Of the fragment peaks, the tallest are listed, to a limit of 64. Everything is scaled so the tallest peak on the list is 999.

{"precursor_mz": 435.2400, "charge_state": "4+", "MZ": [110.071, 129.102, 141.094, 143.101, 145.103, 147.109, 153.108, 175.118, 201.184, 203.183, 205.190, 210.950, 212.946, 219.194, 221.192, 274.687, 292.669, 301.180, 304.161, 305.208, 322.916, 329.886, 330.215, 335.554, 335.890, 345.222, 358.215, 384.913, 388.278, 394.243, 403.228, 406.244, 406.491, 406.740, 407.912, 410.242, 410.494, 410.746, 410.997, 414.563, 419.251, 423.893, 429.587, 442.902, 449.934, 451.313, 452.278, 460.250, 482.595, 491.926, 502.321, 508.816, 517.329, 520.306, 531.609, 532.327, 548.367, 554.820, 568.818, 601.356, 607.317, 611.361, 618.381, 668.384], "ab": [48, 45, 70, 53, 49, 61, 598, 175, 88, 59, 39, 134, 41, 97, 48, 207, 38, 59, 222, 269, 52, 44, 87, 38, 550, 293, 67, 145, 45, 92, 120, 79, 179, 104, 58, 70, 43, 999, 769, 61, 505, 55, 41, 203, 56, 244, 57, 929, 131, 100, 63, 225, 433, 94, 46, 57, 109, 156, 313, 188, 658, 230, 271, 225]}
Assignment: (itraq8)-NLS(ph)K(itraq8)FGVER
How sure: confident, 99%
Modifications: an iTRAQ 8-plex tag on the N-terminus, phosphorylation on S3 and an iTRAQ 8-plex tag on K4
Molecular formula: C60[13C]14H125N20[15N]2O23P
Calculated mass: 1736.9436 Da
Intensity explained: 47%
Observed mass: 1736.931 Da
Fragment matches: 175.118 (y1), 304.161 (y2), 403.228 (y3), 460.250 (y4), 607.317 (y5), 520.306 (y6 2+), 419.251 (b1), 554.820 (y7-H3PO4 2+), 611.361 (y8-H3PO4 2+), 601.356 (b3-H3PO4), 517.329 (b4-H3PO4 2+), 410.746 (precursor-H3PO4 4+), 410.997 (precursor-H3PO4 4+ isotope)

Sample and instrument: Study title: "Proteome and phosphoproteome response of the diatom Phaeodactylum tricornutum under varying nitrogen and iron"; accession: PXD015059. The origin of the sample is Phaeodactylum tricornutum. Sample details: material: cells. Proteins were digested with trypsin. Mass spectrometer used: LTQ Orbitrap Velos.